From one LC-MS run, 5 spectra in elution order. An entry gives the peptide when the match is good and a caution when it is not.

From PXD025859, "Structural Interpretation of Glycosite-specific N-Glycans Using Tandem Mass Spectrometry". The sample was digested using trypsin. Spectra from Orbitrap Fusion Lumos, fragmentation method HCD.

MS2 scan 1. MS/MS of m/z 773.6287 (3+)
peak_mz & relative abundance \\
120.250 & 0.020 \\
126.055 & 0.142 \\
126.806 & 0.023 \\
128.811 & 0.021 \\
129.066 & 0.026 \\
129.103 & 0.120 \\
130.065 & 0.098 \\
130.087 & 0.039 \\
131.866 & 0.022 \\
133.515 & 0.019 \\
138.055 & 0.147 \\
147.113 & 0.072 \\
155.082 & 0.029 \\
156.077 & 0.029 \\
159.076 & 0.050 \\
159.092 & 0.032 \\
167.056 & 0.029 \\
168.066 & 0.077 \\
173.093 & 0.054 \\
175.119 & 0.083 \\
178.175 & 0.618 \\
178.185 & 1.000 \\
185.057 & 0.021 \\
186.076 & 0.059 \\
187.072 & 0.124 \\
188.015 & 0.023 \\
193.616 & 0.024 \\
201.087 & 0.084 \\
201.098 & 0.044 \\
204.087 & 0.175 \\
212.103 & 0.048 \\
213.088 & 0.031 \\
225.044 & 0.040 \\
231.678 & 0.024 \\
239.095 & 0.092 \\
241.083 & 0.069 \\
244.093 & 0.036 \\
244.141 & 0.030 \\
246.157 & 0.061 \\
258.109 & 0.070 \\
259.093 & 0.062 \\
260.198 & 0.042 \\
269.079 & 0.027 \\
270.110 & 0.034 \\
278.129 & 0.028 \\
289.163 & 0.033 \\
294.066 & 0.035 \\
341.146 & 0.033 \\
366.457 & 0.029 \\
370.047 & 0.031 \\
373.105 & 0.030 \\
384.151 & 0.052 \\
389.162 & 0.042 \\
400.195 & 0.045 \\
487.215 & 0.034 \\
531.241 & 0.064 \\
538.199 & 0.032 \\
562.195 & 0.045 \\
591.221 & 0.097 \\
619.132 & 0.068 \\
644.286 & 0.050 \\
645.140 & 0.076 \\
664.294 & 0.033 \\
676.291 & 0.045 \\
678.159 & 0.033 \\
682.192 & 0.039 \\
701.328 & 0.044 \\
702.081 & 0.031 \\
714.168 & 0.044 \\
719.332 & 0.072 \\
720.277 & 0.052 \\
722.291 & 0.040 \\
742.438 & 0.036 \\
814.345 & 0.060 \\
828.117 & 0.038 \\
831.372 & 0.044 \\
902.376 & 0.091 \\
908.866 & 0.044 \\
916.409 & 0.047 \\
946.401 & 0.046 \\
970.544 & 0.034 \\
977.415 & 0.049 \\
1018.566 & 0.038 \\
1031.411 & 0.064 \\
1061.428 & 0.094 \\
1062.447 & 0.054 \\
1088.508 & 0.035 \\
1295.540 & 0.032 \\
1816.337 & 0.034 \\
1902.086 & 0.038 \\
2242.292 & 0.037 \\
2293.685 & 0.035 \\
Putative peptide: QEDSESSSEEESDSEEEMQK [toss-up, 60%] or something else [toss-up, 40%]
Interpreted peaks:
y1-H2O: 129.103
y1-NH3: 130.087
y1: 147.113
b2-NH3: 241.083
b2: 258.109
y5: 664.294

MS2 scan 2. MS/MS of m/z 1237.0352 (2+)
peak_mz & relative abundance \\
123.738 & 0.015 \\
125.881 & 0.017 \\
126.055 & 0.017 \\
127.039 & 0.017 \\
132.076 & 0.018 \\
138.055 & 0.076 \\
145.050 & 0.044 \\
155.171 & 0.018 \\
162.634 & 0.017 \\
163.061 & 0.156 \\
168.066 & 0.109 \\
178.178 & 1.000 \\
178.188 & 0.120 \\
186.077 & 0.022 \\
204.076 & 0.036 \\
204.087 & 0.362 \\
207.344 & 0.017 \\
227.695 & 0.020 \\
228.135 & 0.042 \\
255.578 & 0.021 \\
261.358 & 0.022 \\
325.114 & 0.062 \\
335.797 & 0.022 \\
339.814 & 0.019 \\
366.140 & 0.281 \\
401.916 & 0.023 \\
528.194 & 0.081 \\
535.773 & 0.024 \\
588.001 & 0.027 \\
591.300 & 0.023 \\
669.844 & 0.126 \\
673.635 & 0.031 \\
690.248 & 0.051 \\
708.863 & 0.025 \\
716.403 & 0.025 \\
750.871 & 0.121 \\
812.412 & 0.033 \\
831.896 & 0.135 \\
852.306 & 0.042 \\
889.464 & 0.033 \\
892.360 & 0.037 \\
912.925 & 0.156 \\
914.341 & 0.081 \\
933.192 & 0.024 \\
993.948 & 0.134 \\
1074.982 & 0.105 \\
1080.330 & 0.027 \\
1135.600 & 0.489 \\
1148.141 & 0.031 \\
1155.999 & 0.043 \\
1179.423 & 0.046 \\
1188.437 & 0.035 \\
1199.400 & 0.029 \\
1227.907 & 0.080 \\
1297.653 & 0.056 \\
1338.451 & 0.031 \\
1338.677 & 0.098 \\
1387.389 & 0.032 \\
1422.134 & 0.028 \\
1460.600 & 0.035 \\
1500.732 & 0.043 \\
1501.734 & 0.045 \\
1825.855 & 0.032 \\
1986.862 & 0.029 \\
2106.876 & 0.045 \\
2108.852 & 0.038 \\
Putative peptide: no confident match

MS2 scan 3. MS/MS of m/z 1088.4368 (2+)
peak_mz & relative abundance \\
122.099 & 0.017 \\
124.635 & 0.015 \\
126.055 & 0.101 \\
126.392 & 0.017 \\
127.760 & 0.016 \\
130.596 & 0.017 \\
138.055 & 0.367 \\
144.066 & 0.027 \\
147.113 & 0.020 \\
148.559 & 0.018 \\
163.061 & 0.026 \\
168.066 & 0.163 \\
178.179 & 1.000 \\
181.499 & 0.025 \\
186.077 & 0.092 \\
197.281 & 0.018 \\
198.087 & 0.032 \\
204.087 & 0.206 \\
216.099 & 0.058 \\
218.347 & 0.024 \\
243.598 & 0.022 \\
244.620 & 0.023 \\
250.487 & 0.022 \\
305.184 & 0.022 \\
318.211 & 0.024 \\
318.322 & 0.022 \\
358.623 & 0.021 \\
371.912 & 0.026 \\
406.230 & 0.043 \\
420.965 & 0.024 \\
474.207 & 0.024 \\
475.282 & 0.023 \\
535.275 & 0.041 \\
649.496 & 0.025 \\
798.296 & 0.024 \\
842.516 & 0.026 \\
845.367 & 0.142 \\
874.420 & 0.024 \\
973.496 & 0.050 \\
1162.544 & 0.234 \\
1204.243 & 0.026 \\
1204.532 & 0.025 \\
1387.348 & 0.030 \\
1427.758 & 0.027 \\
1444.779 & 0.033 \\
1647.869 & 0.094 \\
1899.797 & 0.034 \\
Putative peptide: GGTMTDLDEQDDESM[Oxidation]ETTGK [toss-up, 45%] or GGTM[Oxidation]TDLDEQDDESMETTGK [toss-up, 45%]
Same sequence; the site is what is uncertain.
Interpreted peaks, assuming the first:
y1: 147.113
b3-H2O: 198.087
b3: 216.099
y3: 305.184
y4: 406.230
y5: 535.275

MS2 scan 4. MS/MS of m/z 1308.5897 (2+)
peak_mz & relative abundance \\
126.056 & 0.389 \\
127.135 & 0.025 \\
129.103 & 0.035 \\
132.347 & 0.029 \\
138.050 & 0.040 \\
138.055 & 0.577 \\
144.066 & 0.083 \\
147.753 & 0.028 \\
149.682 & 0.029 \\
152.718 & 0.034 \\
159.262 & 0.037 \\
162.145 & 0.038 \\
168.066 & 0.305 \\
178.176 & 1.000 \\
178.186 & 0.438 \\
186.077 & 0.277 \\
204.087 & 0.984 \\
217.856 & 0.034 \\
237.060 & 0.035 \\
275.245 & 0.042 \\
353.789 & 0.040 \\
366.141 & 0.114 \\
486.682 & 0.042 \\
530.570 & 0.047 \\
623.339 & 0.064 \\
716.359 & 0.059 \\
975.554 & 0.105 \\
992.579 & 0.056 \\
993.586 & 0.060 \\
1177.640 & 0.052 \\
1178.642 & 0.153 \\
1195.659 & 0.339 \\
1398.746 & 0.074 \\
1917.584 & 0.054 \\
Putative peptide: unassigned

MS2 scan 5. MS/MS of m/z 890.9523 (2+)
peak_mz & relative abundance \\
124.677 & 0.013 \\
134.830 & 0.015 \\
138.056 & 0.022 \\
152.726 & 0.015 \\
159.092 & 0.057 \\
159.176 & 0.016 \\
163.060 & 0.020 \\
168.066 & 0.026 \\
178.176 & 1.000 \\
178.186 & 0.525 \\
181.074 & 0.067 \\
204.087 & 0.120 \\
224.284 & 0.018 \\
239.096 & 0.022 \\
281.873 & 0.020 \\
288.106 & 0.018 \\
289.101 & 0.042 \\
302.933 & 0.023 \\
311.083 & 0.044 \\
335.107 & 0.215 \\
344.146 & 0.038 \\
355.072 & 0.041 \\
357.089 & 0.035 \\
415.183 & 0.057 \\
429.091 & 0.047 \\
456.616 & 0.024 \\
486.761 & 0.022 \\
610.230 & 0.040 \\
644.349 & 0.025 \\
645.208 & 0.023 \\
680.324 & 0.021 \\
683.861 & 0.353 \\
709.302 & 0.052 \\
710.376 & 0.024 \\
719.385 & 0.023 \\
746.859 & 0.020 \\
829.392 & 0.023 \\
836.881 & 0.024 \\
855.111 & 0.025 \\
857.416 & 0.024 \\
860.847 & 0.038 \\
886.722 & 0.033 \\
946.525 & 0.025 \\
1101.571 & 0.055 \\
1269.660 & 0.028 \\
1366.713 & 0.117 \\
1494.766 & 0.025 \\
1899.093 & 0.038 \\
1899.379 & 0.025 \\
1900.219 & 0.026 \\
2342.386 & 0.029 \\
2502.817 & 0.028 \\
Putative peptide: DVEAPPAPQNSQLTWK [likely, 75%] or something else [long shot, 25%]
Interpreted peaks:
immonium W: 159.092
b3: 344.146
b4: 415.183
b7: 680.324
y12++: 683.861
y13-H2O++: 710.376
y13++: 719.385
y9: 1101.571
y11: 1269.660
y12: 1366.713